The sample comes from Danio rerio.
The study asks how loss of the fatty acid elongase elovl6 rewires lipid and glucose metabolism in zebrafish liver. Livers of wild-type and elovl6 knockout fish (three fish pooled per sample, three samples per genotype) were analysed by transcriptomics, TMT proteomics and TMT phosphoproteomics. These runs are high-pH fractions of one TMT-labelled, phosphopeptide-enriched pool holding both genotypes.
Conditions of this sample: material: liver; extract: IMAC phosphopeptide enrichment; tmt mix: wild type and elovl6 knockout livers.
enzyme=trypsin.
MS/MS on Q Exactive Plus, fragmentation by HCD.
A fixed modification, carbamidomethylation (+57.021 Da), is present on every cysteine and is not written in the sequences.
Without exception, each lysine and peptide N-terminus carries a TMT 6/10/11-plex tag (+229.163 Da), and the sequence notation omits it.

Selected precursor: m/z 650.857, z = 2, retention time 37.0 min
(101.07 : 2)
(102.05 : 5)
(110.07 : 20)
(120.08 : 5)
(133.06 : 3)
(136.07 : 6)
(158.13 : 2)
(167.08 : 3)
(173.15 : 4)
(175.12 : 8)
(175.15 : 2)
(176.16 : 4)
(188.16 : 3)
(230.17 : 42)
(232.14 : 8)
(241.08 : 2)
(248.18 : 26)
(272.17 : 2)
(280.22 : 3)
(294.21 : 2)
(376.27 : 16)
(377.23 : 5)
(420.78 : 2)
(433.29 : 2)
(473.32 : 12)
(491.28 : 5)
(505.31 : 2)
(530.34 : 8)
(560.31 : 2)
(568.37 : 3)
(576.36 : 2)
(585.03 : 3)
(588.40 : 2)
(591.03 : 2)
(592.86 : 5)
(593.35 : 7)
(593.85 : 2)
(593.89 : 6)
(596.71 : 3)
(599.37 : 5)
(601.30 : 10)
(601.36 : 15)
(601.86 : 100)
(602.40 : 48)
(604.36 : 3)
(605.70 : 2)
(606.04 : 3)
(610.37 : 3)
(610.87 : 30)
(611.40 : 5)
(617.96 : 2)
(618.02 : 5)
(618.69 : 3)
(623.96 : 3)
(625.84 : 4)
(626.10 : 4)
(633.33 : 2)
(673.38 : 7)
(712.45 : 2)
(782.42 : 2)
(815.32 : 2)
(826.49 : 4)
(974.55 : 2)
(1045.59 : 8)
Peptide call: FNLS[Phospho]GPK (confidence 0.99)
Molecular formula: C51[13C]8H96N11[15N]2O17P; Calculated monoisotopic mass: 1299.6994 Da; Matched intensity: 42%; Cleavages seen: 6 of 6; Source protein: Neuroblast differentiation-associated protein AHNAK (si:ch211-125o16.4, A0A8M2B557); Taxon: Danio rerio; Precursor neutral mass: 1299.699 Da
Peak assignments: 120.08 [immonium F], 230.17 [tag ion], 376.27 [y1], 377.23 [b1], 473.32 [y2], 491.28 [b2], 530.34 [y3], 576.36 [a3], 599.37 [y4-H3PO4], 601.86 [p-H3PO4++], 604.36 [b3], 673.38 [b4-H3PO4], 712.45 [y5-H3PO4], 826.49 [y6-H3PO4]